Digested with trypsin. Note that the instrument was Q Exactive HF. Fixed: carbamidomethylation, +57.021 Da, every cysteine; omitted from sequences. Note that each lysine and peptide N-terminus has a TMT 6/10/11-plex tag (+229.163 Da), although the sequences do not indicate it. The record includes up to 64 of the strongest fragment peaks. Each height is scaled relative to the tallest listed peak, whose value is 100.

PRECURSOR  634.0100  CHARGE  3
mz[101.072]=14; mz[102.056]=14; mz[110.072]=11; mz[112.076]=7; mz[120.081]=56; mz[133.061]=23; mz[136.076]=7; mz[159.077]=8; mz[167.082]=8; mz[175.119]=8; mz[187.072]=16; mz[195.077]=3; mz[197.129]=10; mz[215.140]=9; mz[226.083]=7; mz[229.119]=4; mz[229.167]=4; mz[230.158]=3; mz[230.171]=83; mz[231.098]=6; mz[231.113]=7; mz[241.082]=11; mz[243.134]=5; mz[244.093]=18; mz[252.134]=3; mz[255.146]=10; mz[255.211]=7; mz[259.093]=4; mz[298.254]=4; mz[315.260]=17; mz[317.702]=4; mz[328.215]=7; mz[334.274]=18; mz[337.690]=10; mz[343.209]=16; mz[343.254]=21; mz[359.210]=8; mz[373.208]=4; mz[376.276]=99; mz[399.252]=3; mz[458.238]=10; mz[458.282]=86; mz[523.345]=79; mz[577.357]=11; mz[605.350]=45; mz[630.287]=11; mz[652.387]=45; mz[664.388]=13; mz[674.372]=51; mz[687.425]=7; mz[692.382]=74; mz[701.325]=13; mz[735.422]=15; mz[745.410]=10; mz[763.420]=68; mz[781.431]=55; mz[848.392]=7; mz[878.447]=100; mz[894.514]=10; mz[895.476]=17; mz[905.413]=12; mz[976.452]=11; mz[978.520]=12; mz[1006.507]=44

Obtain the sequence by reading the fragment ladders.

Neutral mass 1899.008 Da (precursor m/z 634.0100, 3+).

Series: y; read from: C-terminus; start: water plus a proton (19.018):
y1 376.276: +357.258 = K(+229.16)
y2 523.345: +147.069 = F
y3 652.387: +129.042 = E
y4 781.431: +129.044 = E
y5 894.514: +113.083 = L/I
Difference between MH+ and the last y ion: 1005.50 = residues left unassigned

b-ion series, N-terminus onward, starting at 1.007 (a proton):
b1 343.254: +342.247 = L/I with the terminal +229.16
b2 458.282: +115.028 = D
b3 605.350: +147.068 = F
b4 692.382: +87.032 = S
b5 763.420: +71.038 = A
b6 878.447: +115.027 = D
b7 1006.507: +128.060 = Q

Assigned peptide IDFSADQIEEFK, theoretical mass 1899.003 Da. The masses do not tell L from I, so that choice is not read from the ladders.

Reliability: very high
Peak annotations:
mz,ion
101.072,immonium Q
102.056,immonium E
120.081,immonium F
159.077,internal SA
187.072,internal AD
215.140,internal IE-CO
230.171,cleaved tag
231.098,internal EE-CO
241.082,internal EE-H2O
243.134,internal IE
244.093,internal DQ
259.093,internal EE
315.260,a1
343.254,b1
376.276,y1
458.282,b2
523.345,y2
577.357,a3
605.350,b3
652.387,y3
664.388,a4
674.372,b4-H2O
692.382,b4
735.422,a5
745.410,b5-H2O
763.420,b5
781.431,y4
878.447,b6
894.514,y5
1006.507,b7